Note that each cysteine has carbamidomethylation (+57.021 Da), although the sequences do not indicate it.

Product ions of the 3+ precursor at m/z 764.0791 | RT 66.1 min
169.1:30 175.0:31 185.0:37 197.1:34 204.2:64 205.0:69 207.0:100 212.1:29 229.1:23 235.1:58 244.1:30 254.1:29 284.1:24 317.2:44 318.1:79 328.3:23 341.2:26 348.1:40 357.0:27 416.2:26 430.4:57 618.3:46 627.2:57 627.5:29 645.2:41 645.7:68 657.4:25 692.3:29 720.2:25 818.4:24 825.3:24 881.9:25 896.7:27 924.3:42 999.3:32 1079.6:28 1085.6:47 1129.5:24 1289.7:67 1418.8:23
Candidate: KGETPLKVANS(ph)PTMVNLLLGK
Probability correct: 90%
Modifications: phosphorylation on S11 | Elemental formula: C98H173N26O32PS | Error: -0.6 ppm | Share of listed intensity explained: 30% | Source protein: Ankyrin repeat domain-containing protein 11 (ANKRD11, Q6UB99) | Organism: Homo sapiens | Neutral mass: 2289.215 Da | Order not fixed by the main ion series: K1-T4, P5-A9, P12-V15, N16-L17, G20-K21
Peaks accounted for:
- 169.1: b2-NH3+
- 204.2: y2+
- 317.2: y3+
- 416.2: b4+
- 430.4: y4+
- 627.2: y11++
- 657.4: y6+
- 720.2: y14-H3PO4++
- 825.3: b16-H3PO4++
- 881.9: b17-H3PO4++
- 924.3: b9+
- 1085.6: y10+

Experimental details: The biological source of the sample is Homo sapiens. Conditions of this sample: strain: U2OS; material: cell lysate immunoprecipitate; treatment: untreated control; antibody: control IgG; extract: immunoprecipitation, on-bead digestion. The proteins were cleaved with trypsin. Acquired on Orbitrap Fusion Lumos with HCD. MS2 resolution: low (0.5 m/z tolerance).